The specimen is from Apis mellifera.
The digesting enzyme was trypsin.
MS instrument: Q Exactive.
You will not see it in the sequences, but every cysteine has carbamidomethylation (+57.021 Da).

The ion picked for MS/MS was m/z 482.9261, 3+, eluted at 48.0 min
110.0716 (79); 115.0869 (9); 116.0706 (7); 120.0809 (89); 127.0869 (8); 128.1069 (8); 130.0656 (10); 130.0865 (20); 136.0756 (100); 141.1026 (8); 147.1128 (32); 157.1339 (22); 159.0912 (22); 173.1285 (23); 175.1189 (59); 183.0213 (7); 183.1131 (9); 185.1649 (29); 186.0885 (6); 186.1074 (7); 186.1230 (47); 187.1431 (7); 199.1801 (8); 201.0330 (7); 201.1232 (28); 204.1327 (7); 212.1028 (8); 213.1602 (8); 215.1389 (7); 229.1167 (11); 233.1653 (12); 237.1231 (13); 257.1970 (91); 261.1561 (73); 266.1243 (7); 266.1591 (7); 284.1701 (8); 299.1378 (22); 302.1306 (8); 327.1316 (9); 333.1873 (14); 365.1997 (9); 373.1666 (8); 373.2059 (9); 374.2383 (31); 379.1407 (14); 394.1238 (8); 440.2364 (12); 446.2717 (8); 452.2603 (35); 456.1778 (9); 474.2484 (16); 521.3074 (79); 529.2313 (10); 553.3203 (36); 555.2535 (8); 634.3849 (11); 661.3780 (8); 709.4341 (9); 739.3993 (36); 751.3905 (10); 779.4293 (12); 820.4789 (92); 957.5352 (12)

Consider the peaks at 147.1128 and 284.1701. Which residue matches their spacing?
With a residue mass of 137.0589, histidine (H) matches the gap of 137.0573.

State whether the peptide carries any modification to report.
The answer is no.

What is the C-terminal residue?
It is lysine (K).

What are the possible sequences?
* YYEVILVDPAHK (prob. 99%)

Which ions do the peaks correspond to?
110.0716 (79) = H immonium; 115.0869 (9) = n/a; 116.0706 (7) = n/a; 120.0809 (89) = n/a; 127.0869 (8) = n/a; 128.1069 (8) = n/a; 130.0656 (10) = n/a; 130.0865 (20) = y1-NH3+; 136.0756 (100) = Y immonium; 141.1026 (8) = n/a; 147.1128 (32) = y1+; 157.1339 (22) = n/a; 159.0912 (22) = n/a; 173.1285 (23) = n/a; 175.1189 (59) = n/a; 183.0213 (7) = n/a; 183.1131 (9) = n/a; 185.1649 (29) = n/a; 186.0885 (6) = n/a; 186.1074 (7) = n/a; 186.1230 (47) = n/a; 187.1431 (7) = n/a; 199.1801 (8) = n/a; 201.0330 (7) = n/a; 201.1232 (28) = n/a; 204.1327 (7) = n/a; 212.1028 (8) = n/a; 213.1602 (8) = n/a; 215.1389 (7) = n/a; 229.1167 (11) = n/a; 233.1653 (12) = n/a; 237.1231 (13) = n/a; 257.1970 (91) = n/a; 261.1561 (73) = n/a; 266.1243 (7) = n/a; 266.1591 (7) = y2-H2O+; 284.1701 (8) = y2+; 299.1378 (22) = a2+; 302.1306 (8) = n/a; 327.1316 (9) = b2+; 333.1873 (14) = n/a; 365.1997 (9) = n/a; 373.1666 (8) = n/a; 373.2059 (9) = n/a; 374.2383 (31) = n/a; 379.1407 (14) = n/a; 394.1238 (8) = n/a; 440.2364 (12) = n/a; 446.2717 (8) = n/a; 452.2603 (35) = y4+; 456.1778 (9) = b3+; 474.2484 (16) = n/a; 521.3074 (79) = n/a; 529.2313 (10) = n/a; 553.3203 (36) = n/a; 555.2535 (8) = b4+; 634.3849 (11) = n/a; 661.3780 (8) = n/a; 709.4341 (9) = n/a; 739.3993 (36) = n/a; 751.3905 (10) = n/a; 779.4293 (12) = y7+; 820.4789 (92) = n/a; 957.5352 (12) = n/a

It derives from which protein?
Ribosomal protein L15 (413137, A0A7M7TFK8), residues 129 to 140.